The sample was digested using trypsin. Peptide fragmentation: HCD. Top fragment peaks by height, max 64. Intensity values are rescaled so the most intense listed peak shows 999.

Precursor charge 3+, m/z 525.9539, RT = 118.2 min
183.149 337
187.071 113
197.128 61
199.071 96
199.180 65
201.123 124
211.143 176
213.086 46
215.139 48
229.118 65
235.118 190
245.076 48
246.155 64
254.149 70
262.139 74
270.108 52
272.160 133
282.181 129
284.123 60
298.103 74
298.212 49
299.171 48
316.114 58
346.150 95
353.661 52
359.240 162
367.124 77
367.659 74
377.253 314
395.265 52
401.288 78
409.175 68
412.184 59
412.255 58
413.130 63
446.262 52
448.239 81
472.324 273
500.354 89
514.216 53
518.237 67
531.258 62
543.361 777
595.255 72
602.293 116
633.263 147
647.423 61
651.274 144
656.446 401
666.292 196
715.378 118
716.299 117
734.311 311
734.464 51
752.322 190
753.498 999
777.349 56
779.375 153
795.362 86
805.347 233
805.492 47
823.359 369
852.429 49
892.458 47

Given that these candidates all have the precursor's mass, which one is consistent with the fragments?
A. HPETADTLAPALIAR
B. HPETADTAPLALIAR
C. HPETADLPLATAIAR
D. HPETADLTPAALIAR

Choice B, HPETADTAPLALIAR. Series b and y, matched ions: 7 for A, 12 for B, 4 for C and 6 for D.

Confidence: secure, 99%
Labelled peaks: y2 at 246.155; y3 at 359.240; y4 at 472.324; y5 at 543.361; y6 at 656.446; y7 at 753.498; y7^2+ at 377.253; b2 at 235.118; b6 at 651.274; b7 at 752.322; b8 at 823.359; b8^2+ at 412.184; b3-H2O at 346.150; b5-H2O at 518.237; b6-H2O at 633.263; b7-H2O at 734.311; b7-H2O^2+ at 367.659; b8-H2O at 805.347; a8 at 795.362; internal PL-CO at 183.149; internal AD at 187.071; internal PL at 211.143; internal APL at 282.181; internal LAL at 298.212; internal PLAL at 395.265; internal PETAD at 514.216
Apparently also in the isolation window: EDASFVLLR [z=2] - b2 at 245.076; b3 at 316.114; y3 at 401.288; y4 at 500.354; y5 at 647.423; y7 at 805.492